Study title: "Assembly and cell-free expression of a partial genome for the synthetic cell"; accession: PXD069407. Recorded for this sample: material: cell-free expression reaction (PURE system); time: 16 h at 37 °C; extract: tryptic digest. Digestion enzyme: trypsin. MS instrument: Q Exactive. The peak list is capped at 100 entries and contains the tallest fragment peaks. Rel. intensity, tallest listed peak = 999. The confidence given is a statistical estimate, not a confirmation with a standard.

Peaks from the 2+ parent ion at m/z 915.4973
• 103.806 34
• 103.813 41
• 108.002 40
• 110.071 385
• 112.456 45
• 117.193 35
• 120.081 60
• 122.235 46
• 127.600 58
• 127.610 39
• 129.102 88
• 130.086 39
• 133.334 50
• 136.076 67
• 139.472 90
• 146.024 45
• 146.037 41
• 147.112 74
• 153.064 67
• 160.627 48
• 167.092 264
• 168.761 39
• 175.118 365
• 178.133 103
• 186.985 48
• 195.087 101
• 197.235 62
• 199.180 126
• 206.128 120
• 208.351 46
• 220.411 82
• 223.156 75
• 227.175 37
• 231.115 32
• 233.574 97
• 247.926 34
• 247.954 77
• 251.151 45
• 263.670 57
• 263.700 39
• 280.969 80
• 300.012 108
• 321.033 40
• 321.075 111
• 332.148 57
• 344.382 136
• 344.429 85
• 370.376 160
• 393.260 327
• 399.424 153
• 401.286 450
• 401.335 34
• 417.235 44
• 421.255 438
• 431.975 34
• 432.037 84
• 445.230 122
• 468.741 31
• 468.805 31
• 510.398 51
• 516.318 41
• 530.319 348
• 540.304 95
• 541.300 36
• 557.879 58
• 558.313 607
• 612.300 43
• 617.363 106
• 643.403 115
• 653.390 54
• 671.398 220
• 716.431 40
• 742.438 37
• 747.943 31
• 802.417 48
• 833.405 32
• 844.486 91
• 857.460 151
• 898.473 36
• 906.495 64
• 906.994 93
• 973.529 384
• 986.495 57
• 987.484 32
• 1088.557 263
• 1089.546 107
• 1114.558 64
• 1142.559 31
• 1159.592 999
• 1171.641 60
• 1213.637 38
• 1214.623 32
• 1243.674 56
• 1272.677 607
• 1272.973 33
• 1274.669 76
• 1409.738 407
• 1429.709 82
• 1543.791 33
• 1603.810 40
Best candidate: LIGHHIADEQVTDILR
Probability: 0.99
Precursor mass error: +0.3 ppm | Backbone bonds with an ion: 12 of 15 | Protein: Phenylalanine--tRNA ligase beta subunit (pheT, Q8XE32) | Location: 416-431 | Measured neutral mass: 1828.980 Da | Order not fixed by the main ion series: G3-H4
Annotation: y10 = 1159.592; b5 = 558.313; y11 = 1272.677; y3 = 401.286; b4 = 421.255; y12 = 1409.738; immonium H = 110.071; y8 = 973.529; y1 = 175.118; a5 = 530.319; a4 = 393.260; int(GH-CO) = 167.092; y9 = 1088.557; b6 = 671.398; b8 = 857.460; a2 = 199.180; int(IGHH) = 445.230; a6 = 643.403; y5 = 617.363; int(GH) = 195.087; b5-H2O = 540.304; precursor-H2O(2+) 13C = 906.994; y7 = 844.486; b13 = 1429.709; int(HI-CO) = 223.156; precursor-H2O(2+) = 906.495; b10 = 1114.558; int(GHH) = 332.148; b9 = 986.495; b6-H2O = 653.390; y14(2+) = 802.417; int(HI) = 251.151; y4 = 516.318; y6 = 716.431; y14 = 1603.810; b11 = 1213.637; b7 = 742.438; b2 = 227.175; y10-NH3 = 1142.559